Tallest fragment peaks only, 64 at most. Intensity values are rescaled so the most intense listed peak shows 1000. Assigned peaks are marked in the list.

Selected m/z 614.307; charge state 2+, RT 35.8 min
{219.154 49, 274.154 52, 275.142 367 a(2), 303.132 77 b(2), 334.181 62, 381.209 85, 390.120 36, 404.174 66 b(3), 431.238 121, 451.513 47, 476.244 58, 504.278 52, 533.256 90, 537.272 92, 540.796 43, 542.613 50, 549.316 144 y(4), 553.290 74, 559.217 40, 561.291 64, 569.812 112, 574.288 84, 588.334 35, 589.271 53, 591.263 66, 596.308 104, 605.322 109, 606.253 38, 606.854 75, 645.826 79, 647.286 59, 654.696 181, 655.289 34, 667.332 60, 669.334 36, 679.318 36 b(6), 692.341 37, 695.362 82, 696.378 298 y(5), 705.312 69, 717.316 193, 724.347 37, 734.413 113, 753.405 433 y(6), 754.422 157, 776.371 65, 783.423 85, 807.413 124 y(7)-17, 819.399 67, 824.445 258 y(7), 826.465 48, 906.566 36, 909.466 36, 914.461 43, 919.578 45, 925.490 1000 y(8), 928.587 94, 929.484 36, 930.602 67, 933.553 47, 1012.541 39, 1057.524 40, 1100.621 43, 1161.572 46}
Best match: [Delta:H(2)C(2)]-EFTAGFVQFR
Probability correct: 0.85
Backbone bonds with an ion: 5 of 9
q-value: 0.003
Protein match: Intelectin-1 (ITLN1, Q8WWA0)
Residues: 230-239
Protein's organism: Homo sapiens
Measured neutral mass: 1226.599 Da

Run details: The sample under study is from Homo sapiens. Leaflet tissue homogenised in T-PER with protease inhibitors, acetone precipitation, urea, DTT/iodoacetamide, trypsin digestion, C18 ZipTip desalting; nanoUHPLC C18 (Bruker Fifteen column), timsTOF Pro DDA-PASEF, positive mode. The proteins had been digested by trypsin.